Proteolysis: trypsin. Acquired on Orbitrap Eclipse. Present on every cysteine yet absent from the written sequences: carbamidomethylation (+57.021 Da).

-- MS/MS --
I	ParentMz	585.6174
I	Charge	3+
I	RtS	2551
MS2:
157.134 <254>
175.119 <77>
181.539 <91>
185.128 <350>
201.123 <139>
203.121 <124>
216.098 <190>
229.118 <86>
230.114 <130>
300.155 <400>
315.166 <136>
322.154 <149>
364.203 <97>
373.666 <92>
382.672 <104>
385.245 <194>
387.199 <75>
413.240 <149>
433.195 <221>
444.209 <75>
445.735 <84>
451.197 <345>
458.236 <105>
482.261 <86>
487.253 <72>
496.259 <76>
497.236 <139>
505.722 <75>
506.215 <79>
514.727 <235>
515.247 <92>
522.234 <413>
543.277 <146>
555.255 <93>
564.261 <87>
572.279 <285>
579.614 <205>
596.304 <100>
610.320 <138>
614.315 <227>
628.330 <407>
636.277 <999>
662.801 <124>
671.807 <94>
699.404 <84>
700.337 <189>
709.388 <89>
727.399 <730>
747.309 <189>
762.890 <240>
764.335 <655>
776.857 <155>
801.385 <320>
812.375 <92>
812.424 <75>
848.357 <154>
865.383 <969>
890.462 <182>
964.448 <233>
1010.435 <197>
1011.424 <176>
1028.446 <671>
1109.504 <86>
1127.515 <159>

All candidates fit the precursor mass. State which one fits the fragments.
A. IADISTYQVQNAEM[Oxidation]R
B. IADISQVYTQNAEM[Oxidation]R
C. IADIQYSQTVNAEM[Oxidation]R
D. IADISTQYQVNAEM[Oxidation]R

Best fit: B

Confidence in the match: 0.99
Fragment assignments: a2 (157.134), y1 (175.119), b2 (185.128), int IS (201.123), int SQ (216.098), int DI (229.118), int TQ (230.114), b3 (300.155), int SQV (315.166), y2 (322.154), y6-H2O++ (373.666), y6++ (382.672), a4 (385.245), y3-CH4SO (387.199), b4 (413.240), y7++ (433.195), int DISQ (444.209), y3 (451.197), y4-CH4SO (458.236), b5-H2O (482.261), y8-H2O++ (505.722), y8-NH3++ (506.215), y8++ (514.727), y4 (522.234), y9-H2O++ (555.255), y9++ (564.261), y5-CH4SO (572.279), parent-H2O+++ (579.614), b6-H2O (610.320), b6 (628.330), y5 (636.277), y11-H2O++ (662.801), y11++ (671.807), a7 (699.404), y6-CH4SO (700.337), b7-H2O (709.388), b7 (727.399), y6-NH3 (747.309), y6 (764.335), y13-H2O++ (776.857), y7-CH4SO (801.385), y14-H2O++ (812.375), y7-NH3 (848.357), y7 (865.383), b8 (890.462), y8-CH4SO (964.448), y8-H2O (1010.435), y8-NH3 (1011.424), y8 (1028.446), y9-H2O (1109.504), y9 (1127.515)